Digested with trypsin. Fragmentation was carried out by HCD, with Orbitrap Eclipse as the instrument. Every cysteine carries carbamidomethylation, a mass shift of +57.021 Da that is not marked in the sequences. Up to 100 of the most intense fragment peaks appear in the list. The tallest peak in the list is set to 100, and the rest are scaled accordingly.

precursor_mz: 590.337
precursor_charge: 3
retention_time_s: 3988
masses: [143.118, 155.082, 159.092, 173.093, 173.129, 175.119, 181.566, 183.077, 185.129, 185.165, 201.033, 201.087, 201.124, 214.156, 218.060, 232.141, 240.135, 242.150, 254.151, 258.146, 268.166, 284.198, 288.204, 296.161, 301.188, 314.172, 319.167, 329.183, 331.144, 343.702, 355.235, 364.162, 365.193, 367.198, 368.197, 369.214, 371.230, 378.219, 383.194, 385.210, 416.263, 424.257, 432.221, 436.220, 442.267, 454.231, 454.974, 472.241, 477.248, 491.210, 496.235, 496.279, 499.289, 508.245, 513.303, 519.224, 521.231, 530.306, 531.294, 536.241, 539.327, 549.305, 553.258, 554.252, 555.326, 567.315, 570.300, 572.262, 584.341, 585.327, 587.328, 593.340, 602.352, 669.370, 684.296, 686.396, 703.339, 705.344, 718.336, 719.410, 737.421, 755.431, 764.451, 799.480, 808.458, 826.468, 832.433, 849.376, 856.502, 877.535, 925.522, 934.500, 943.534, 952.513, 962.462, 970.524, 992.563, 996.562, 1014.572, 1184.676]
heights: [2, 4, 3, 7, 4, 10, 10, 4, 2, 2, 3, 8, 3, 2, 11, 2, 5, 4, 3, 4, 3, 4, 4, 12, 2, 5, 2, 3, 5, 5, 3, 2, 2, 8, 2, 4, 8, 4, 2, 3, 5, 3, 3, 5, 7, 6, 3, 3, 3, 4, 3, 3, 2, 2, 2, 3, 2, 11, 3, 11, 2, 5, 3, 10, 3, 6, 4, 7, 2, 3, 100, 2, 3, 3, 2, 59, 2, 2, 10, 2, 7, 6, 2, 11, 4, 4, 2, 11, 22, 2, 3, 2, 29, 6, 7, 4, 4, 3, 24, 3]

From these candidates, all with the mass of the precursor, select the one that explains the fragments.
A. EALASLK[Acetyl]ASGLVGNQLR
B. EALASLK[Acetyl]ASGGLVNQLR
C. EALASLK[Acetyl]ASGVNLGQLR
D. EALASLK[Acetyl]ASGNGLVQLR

Candidate A.

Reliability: 99%
Identified fragments: 143.12 (immonium K(ac)); 173.09 (a2); 173.13 (int. SL-CO); 175.12 (y1); 183.08 (b2-H2O); 185.13 (int. AL); 201.09 (b2); 201.12 (int. SL); 214.16 (int. K[Acetyl]A-CO); 240.14 (int. SGL-H2O); 242.15 (int. K[Acetyl]A); 258.15 (int. SGL); 284.20 (int. LK[Acetyl]); 288.20 (y2); 296.16 (b3-H2O); 314.17 (b3); 329.18 (int. K[Acetyl]AS); 343.70 (y6 2+); 355.24 (int. LK[Acetyl]A); 367.20 (b4-H2O); 369.21 (b7-H2O 2+); 371.23 (int. SLK[Acetyl]); 378.22 (b7 2+); 385.21 (b4); 416.26 (y3); 442.27 (int. ASLK[Acetyl]); 454.23 (b5-H2O); 472.24 (b5); 477.25 (b10-NH3 2+); 530.31 (y4); 567.32 (b6-H2O); 570.30 (y5-NH3); 585.33 (b6); 587.33 (y5); 669.37 (y6-NH3); 686.40 (y6); 719.41 (y14-H2O 2+); 737.42 (b7-H2O); 755.43 (b7); 799.48 (y7); 808.46 (b8-H2O); 826.47 (b8); 856.50 (y8); 925.52 (y9-H2O); 943.53 (y9); 952.51 (b10-H2O); 970.52 (b10); 996.56 (y10-H2O); 1014.57 (y10); 1184.68 (y11)